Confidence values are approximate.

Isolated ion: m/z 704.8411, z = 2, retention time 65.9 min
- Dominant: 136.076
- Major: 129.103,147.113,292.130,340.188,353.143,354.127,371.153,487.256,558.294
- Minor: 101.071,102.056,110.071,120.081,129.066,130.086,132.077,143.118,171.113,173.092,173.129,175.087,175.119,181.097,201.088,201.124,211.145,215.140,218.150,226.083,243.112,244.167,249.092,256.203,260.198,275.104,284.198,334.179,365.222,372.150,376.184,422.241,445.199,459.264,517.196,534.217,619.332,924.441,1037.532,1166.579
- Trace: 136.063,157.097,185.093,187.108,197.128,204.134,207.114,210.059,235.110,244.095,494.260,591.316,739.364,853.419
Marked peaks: y1 (147.113), y3 (376.184), y6 (739.364), y7 (853.419), y8 (924.441), y9 (1037.532), y10 (1166.579), b2 (243.112), b3 (372.150), y1-H2O (129.103), y1-NH3 (130.086), b2-NH3 (226.083), imm Q (101.071), imm E (102.056), imm Y (136.076)
Assignment: NQELANSYLNDK (confidence 99%)
Modified residues: none; Theoretical neutral mass: 1407.6630 Da; Mass error: +3.3 ppm; Bonds covered: 7 of 11; Species: Caenorhabditis elegans; Stretches of unproven order: N1-Q2, S7-L9, N10-D11

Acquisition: Species listed for the study: Caenorhabditis elegans and Homo sapiens. Proteolysis was carried out with trypsin. Instrument and fragmentation method: Q Exactive HF, HCD.